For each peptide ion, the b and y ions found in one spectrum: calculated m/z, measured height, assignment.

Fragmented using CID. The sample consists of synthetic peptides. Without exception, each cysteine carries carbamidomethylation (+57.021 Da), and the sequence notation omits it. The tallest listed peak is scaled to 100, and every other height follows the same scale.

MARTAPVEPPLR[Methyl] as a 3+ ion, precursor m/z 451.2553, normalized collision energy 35
peak 189.135 I=4 (y1)
peak 200.139 I=3 (y3 2+)
peak 248.666 I=56 (y4 2+)
peak 302.219 I=2 (y2)
peak 313.187 I=3 (y5 2+)
peak 314.665 I=8 (b6 2+)
peak 359.186 I=2 (b3)
peak 362.721 I=2 (y6 2+)
peak 364.200 I=22 (b7 2+)
peak 399.271 I=14 (y3)
peak 411.248 I=6 (y7 2+)
peak 428.721 I=100 (b8 2+)
peak 477.247 I=5 (b9 2+)
peak 496.324 I=79 (y4)
peak 497.290 I=15 (y9 2+)
peak 531.271 I=6 (b5)
peak 575.341 I=3 (y10 2+)
peak 610.859 I=3 (y11 2+)
peak 625.367 I=13 (y5)
peak 724.435 I=1 (y6)
peak 727.392 I=12 (b7)
peak 856.435 I=21 (b8)

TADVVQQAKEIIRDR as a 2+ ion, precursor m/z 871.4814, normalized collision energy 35
peak 288.119 I=3 (b3)
peak 290.146 I=2 (y2)
peak 387.187 I=4 (b4)
peak 486.256 I=2 (b5)
peak 564.828 I=3 (y9 2+)
peak 614.314 I=1 (b6)
peak 628.857 I=3 (y10 2+)
peak 648.862 I=1 (b12 2+)
peak 672.415 I=5 (y5)
peak 678.391 I=4 (y11 2+)
peak 726.912 I=1 (b13 2+)
peak 727.926 I=100 (y12 2+)
peak 742.373 I=3 (b7)
peak 784.426 I=8 (b14 2+)
peak 785.439 I=11 (y13 2+)
peak 801.458 I=4 (y6)
peak 813.410 I=4 (b8)
peak 820.958 I=3 (y14 2+)
peak 929.553 I=2 (y7)
peak 941.505 I=2 (b9)
peak 1000.590 I=2 (y8)
peak 1070.548 I=7 (b10)
peak 1128.648 I=1 (y9)
peak 1183.632 I=2 (b11)
peak 1296.716 I=3 (b12)
peak 1452.817 I=4 (b13)
peak 1567.844 I=49 (b14)
peak 1569.871 I=1 (y13)

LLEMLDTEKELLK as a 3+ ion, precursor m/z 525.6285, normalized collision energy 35
peak 227.175 I=7 (b2)
peak 356.218 I=1 (b3)
peak 430.758 I=1 (y7 2+)
peak 488.271 I=2 (y8 2+)
peak 544.814 I=2 (y9 2+)
peak 610.334 I=9 (y10 2+)
peak 674.855 I=100 (y11 2+)
peak 731.397 I=11 (y12 2+)

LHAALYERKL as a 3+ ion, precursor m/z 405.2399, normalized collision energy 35
peak 208.653 I=6 (y3 2+)
peak 251.150 I=26 (b2)
peak 322.187 I=3 (b3)
peak 354.706 I=3 (y5 2+)
peak 411.248 I=4 (y6 2+)
peak 416.298 I=3 (y3)
peak 446.766 I=8 (y7 2+)
peak 482.285 I=100 (y8 2+)
peak 506.309 I=5 (b5)
peak 541.809 I=8 (b9 2+)
peak 545.341 I=5 (y4)
peak 550.814 I=58 (y9 2+)
peak 708.404 I=4 (y5)
peak 798.414 I=1 (b7)

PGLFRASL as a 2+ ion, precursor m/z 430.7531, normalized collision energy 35
peak 132.102 I=4 (y1)
peak 155.081 I=45 (b2)
peak 219.134 I=6 (y2)
peak 268.166 I=24 (b3)
peak 286.171 I=11 (b5 2+)
peak 290.171 I=3 (y3)
peak 321.690 I=8 (b6 2+)
peak 353.716 I=5 (y6 2+)
peak 365.206 I=44 (b7 2+)
peak 415.234 I=8 (b4)
peak 446.272 I=19 (y4)
peak 571.335 I=10 (b5)
peak 593.341 I=91 (y5)
peak 642.372 I=8 (b6)
peak 706.425 I=64 (y6)
peak 729.404 I=14 (b7)
peak 763.446 I=100 (y7)

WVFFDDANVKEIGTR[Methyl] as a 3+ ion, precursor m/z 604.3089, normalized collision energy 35
peak 286.155 I=7 (b2)
peak 347.204 I=2 (y3)
peak 433.223 I=2 (b3)
peak 501.291 I=3 (y9 2+)
peak 558.804 I=4 (y10 2+)
peak 589.330 I=4 (y5)
peak 616.318 I=3 (y11 2+)
peak 689.852 I=19 (y12 2+)
peak 763.386 I=100 (y13 2+)
peak 812.920 I=5 (y14 2+)

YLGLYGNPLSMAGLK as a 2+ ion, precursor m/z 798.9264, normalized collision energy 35
peak 277.155 I=7 (b2)
peak 317.218 I=7 (y3)
peak 334.176 I=19 (b3)
peak 388.255 I=5 (y4)
peak 447.260 I=12 (b4)
peak 519.296 I=6 (y5)
peak 575.800 I=8 (y11 2+)
peak 606.328 I=11 (y6)
peak 610.324 I=17 (b5)
peak 632.342 I=4 (y12 2+)
peak 660.853 I=17 (y13 2+)
peak 667.345 I=7 (b6)
peak 717.395 I=7 (y14 2+)
peak 719.412 I=4 (y7)
peak 781.388 I=13 (b7)
peak 816.465 I=67 (y8)
peak 930.508 I=21 (y9)
peak 987.529 I=98 (y10)
peak 991.525 I=5 (b9)
peak 1078.557 I=2 (b10)
peak 1150.593 I=100 (y11)
peak 1209.597 I=3 (b11)
peak 1263.677 I=6 (y12)
peak 1280.634 I=5 (b12)
peak 1320.698 I=28 (y13)
peak 1337.656 I=2 (b13)
peak 1433.782 I=1 (y14)
peak 1450.740 I=3 (b14)

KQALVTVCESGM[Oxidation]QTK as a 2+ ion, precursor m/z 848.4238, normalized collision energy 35
peak 441.282 I=8 (b4)
peak 478.694 I=5 (y8 2+)
peak 523.254 I=8 (y4)
peak 540.350 I=37 (b5)
peak 580.276 I=8 (y5)
peak 641.398 I=11 (b6)
peak 667.308 I=21 (y6)
peak 720.347 I=3 (y13 2+)
peak 724.847 I=5 (b13 2+)
peak 740.466 I=37 (b7)
peak 775.371 I=24 (b14 2+)
peak 784.376 I=34 (y14 2+)
peak 796.351 I=18 (y7)
peak 900.497 I=8 (b8)
peak 956.381 I=66 (y8)
peak 1029.540 I=18 (b9)
peak 1055.450 I=29 (y9)
peak 1116.572 I=8 (b10)
peak 1156.497 I=100 (y10)
peak 1173.593 I=5 (b11)
peak 1255.566 I=37 (y11)
peak 1320.629 I=3 (b12)
peak 1368.650 I=16 (y12)
peak 1439.687 I=29 (y13)
peak 1448.687 I=3 (b13)
peak 1549.735 I=5 (b14)
peak 1567.745 I=3 (y14)

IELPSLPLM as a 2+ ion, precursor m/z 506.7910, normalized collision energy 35
peak 150.058 I=11 (y1)
peak 243.134 I=21 (b2)
peak 263.142 I=11 (y2)
peak 356.218 I=38 (b3)
peak 360.195 I=100 (y3)
peak 453.271 I=30 (b4)
peak 473.279 I=21 (y4)
peak 540.303 I=10 (b5)
peak 560.311 I=5 (y5)
peak 653.387 I=84 (b6)
peak 657.364 I=36 (y6)
peak 750.440 I=8 (b7)
peak 770.448 I=11 (y7)
peak 863.524 I=18 (b8)
peak 899.491 I=5 (y8)

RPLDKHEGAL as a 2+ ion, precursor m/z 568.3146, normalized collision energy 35
peak 203.139 I=4 (y2)
peak 254.161 I=4 (b2)
peak 389.203 I=6 (y4)
peak 438.738 I=33 (b7 2+)
peak 467.249 I=3 (b8 2+)
peak 482.272 I=74 (b4)
peak 490.264 I=18 (y9 2+)
peak 502.767 I=100 (b9 2+)
peak 526.262 I=32 (y5)
peak 610.367 I=30 (b5)
peak 654.357 I=43 (y6)
peak 747.426 I=26 (b6)
peak 876.469 I=2 (b7)
peak 882.468 I=1 (y8)
peak 979.521 I=4 (y9)

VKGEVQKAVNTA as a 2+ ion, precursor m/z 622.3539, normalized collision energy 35
peak 191.103 I=2 (y2)
peak 228.171 I=11 (b2)
peak 285.192 I=2 (b3)
peak 305.146 I=6 (y3)
peak 404.214 I=2 (y4)
peak 414.235 I=10 (b4)
peak 415.740 I=1 (y8 2+)
peak 420.751 I=2 (b8 2+)
peak 470.285 I=6 (b9 2+)
peak 475.251 I=4 (y5)
peak 480.261 I=1 (y9 2+)
peak 508.772 I=1 (y10 2+)
peak 513.303 I=18 (b5)
peak 527.306 I=27 (b10 2+)
peak 572.820 I=24 (y11 2+)
peak 577.830 I=100 (b11 2+)
peak 603.346 I=18 (y6)
peak 641.362 I=12 (b6)
peak 731.405 I=18 (y7)
peak 769.457 I=15 (b7)
peak 830.473 I=19 (y8)
peak 840.494 I=13 (b8)
peak 939.562 I=52 (b9)
peak 959.516 I=5 (y9)
peak 1016.537 I=70 (y10)
peak 1053.605 I=7 (b10)